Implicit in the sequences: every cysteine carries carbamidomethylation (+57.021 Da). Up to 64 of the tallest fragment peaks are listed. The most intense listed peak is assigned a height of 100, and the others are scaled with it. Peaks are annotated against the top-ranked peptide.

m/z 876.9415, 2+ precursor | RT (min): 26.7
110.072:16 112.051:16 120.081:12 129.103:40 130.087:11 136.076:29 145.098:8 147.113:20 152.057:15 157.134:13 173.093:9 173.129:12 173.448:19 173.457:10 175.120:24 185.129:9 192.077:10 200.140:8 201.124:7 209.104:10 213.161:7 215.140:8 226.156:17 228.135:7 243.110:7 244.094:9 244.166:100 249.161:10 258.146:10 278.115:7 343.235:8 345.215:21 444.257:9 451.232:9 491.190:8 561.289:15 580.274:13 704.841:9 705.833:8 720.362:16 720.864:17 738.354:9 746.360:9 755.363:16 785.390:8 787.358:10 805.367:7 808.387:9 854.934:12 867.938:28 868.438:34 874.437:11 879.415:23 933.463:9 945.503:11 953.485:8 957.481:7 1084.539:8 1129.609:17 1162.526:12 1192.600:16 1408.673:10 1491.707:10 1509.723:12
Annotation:
ion	m/z
y1	147.113
y2	244.166
y3	345.215
y5	561.289
y8	945.503
y12 2+	720.362
b2	185.129
b4	451.232
b5	580.274
b7	808.387
b10	1192.600
b12	1408.673
b12 2+	704.841
b13	1509.723
b13 2+	755.363
y1-H2O	129.103
y1-NH3	130.087
y2-H2O	226.156
b13-H2O	1491.707
b13-H2O 2+	746.360
a2	157.134
p-H2O 2+	867.938
p-NH3 2+	868.438
imm. H	110.072
y12 2+ isotope	720.864
Putative peptide: ALEHEIDRLDSETPK
Confidence in the match: confident
Calculated mass: 1751.8690 Da
Mass error: -0.3 ppm
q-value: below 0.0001
Measured neutral mass: 1751.868 Da
Stretches of unproven order: A1-L2, I6-D7, R8-D10, S11-E12

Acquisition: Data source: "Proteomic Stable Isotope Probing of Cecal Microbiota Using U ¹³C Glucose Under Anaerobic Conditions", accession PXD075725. The sample: organism: mouse cecal microbiota; treatment: 100% U-13C glucose labelling; medium: deoxygenated M9 medium with 0.3 g/L sodium thioglycolate; setting: anaerobic incubation. Enzymatic digestion was performed using trypsin. Instrument = Orbitrap Fusion Lumos; fragmentation = HCD.